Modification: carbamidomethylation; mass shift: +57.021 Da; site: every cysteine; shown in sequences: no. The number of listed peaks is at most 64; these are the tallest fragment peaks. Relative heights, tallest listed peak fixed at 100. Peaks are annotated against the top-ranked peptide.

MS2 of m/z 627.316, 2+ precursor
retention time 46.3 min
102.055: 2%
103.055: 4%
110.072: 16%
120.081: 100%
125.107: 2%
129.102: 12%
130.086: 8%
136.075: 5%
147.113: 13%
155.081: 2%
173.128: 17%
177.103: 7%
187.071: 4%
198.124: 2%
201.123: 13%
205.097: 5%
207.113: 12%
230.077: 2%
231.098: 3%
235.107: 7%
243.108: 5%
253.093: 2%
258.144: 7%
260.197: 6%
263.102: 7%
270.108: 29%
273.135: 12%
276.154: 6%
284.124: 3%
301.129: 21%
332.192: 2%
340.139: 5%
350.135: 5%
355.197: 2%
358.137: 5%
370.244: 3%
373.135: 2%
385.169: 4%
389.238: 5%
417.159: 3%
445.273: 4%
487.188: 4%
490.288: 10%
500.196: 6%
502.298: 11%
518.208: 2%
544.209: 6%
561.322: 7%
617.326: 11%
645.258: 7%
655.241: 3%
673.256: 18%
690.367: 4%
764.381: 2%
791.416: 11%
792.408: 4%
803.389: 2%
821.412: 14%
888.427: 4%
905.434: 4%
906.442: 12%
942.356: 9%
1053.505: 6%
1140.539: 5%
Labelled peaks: 102.055 = imm(E), 120.081 = imm(F), 129.102 = y1-H2O, 130.086 = y1-NH3, 147.113 = y1, 173.128 = a2, 201.123 = b2, 207.113 = internal SF-CO, 231.098 = internal TE, 235.107 = internal SF, 258.144 = y2-H2O, 263.102 = internal FD, 276.154 = y2, 350.135 = internal SFD, 389.238 = y3, 417.159 = internal DTEA, 490.288 = y4, 561.322 = y5, 690.367 = y6, 791.416 = y7, 888.427 = y8-H2O, 906.442 = y8, 1053.505 = y9, 1140.539 = y10
Rank 1: LSFDTEATIEK, very high
Modifications: none
Theoretical neutral mass: 1252.6187 Da
Matched intensity: 52%
From protein: Transaldolase (PTTT1_LOCUS7228, A0A8J9X1Q8)
Location: 27-37
Taxon: Phaeodactylum tricornutum
Measured neutral mass: 1252.617 Da
Further peaks fit a co-eluting peptide: HYGEGEPGDLGFDGGQLK (3+), giving 260.197 = y2, 301.129 = b2, 445.273 = y4, 502.298 = y5, 617.326 = y6, 673.256 = b6, 821.412 = y8, 942.356 = b9

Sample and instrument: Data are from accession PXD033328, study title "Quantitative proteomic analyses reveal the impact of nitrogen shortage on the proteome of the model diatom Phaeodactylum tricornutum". The biological source of the sample is Phaeodactylum tricornutum. Protein digestion was performed with trypsin. Data were collected with HCD fragmentation on Q Exactive HF.